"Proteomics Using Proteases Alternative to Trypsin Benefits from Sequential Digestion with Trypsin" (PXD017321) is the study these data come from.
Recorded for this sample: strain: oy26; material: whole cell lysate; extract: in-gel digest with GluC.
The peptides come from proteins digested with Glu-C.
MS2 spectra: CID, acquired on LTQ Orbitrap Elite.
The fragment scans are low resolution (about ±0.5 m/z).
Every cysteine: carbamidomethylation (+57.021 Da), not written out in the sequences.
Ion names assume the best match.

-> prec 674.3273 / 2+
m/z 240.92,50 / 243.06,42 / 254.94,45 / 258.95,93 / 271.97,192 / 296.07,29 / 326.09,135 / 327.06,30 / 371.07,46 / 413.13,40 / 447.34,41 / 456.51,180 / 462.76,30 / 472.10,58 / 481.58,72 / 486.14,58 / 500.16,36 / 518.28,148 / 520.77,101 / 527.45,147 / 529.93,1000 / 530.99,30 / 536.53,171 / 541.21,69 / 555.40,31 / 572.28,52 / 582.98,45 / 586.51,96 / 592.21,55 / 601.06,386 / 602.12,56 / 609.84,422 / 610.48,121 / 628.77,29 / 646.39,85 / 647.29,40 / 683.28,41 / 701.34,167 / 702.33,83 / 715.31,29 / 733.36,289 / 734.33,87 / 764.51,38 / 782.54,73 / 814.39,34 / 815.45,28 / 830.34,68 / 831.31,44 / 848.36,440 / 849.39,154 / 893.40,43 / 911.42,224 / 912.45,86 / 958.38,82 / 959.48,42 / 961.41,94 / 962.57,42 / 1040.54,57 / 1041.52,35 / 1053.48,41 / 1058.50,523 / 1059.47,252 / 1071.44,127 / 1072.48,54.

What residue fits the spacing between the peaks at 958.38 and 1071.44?
For a gap of 113.06, the match is leucine or isoleucine (L/I), with residue mass 113.08.

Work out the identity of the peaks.
- y4+, 518.28
- y5+, 646.39
- y6+, 733.36
- y7+, 848.36
- y8+, 961.41
- y9+, 1058.50
- y9++, 529.93
- y10++, 609.84
- b8+, 958.38
- b9+, 1071.44
- y2-H2O+, 258.95
- y6-H2O+, 715.31
- y9-H2O+, 1040.54
- y9-H2O++, 520.77
- b2-H2O+, 271.97
- b9-H2O+, 1053.48
- b10++ or y10-H2O++, 601.06
- y5+ 13C, 647.29
- y6+ 13C, 734.33
- y7+ 13C, 849.39
- b8+ 13C, 959.48
- y8+ 13C, 962.57
- y9+ 13C, 1059.47
- b9+ 13C, 1072.48

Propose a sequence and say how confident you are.
1. (+42.01)-SCPIDSKKLEE (0.99)

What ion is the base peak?
m/z 529.93 is assigned as y9++, that is, the last 9 residues (PIDSKKLEE), charge 2+.